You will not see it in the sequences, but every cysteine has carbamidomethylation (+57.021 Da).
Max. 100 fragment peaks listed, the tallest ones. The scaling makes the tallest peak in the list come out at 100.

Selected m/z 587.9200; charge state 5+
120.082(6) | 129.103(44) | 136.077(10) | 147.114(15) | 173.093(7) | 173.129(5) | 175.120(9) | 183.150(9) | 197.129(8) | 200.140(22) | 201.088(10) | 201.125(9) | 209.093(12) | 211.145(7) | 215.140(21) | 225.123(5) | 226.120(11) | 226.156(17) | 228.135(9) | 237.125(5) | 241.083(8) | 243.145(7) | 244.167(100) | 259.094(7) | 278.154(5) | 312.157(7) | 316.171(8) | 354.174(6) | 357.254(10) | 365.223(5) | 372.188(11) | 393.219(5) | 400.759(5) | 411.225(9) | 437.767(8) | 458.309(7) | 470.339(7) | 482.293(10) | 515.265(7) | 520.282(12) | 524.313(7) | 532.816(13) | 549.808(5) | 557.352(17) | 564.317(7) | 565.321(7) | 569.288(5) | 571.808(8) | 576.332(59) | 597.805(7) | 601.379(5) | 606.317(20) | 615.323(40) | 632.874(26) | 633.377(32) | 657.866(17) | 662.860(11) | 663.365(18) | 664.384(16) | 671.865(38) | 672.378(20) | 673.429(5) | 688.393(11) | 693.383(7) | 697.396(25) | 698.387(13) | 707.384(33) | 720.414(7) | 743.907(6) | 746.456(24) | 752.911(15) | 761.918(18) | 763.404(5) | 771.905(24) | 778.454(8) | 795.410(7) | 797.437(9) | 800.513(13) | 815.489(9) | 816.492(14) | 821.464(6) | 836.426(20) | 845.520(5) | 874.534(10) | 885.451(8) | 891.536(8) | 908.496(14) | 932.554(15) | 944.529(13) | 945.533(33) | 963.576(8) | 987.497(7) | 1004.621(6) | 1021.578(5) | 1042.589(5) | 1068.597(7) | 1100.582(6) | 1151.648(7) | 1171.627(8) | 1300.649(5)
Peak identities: [(147.114, "y1 +K"), (244.167, "y2 +P"), (357.254, "y3 +L"), (470.339, "y4 +L"), (601.379, "y5 +M"), (800.513, "y7 +KA"), (400.759, "y7++"), (963.576, "y8 +Y"), (482.293, "y8++"), (532.816, "y9++ +T"), (1151.648, "y10 +S"), (576.332, "y10++"), (632.874, "y11++ +L"), (697.396, "y12++ +E"), (761.918, "y13++ +E"), (797.437, "y14++ +A"), (688.393, "y18+++"), (243.145, "b2 +NK"), (372.188, "b3 +E"), (515.265, "b8++"), (571.808, "b9++ +L"), (615.323, "b10++ +S"), (671.865, "b11++ +L"), (707.384, "b12++ +A"), (771.905, "b13++ +E"), (836.426, "b14++ +E"), (129.103, "y1-H2O"), (226.156, "y2-H2O"), (752.911, "y13-H2O++"), (945.533, "y17-NH3++"), (226.120, "b2-NH3"), (606.317, "b10-H2O++"), (662.860, "b11-H2O++"), (173.093, "internal AE-CO"), (173.129, "internal LS-CO"), (183.150, "internal LP-CO"), (200.140, "internal KA"), (201.088, "internal AE"), (201.125, "internal LS"), (211.145, "internal LP"), (241.083, "internal EE-H2O"), (259.094, "internal EE"), (316.171, "internal AML"), (393.219, "internal TYK"), (136.077, "imm. Y"), (633.377, "y11++ M+1"), (663.365, "b11-H2O++ M+1")]
Likeliest peptide: NKEMEQLRLSLAEELSTYKAMLLPK [high]
Calculated monoisotopic mass: 2934.5559 Da | Error: +2.6 ppm | Intensity explained: 64% | Bond coverage: 19 of 24 | Neutral mass: 2934.564 Da | Residues the ladder does not order: N1-K2, M4-L7, K19-A20

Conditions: organism=Homo sapiens. For digestion, trypsin was used. Fragmentation | HCD.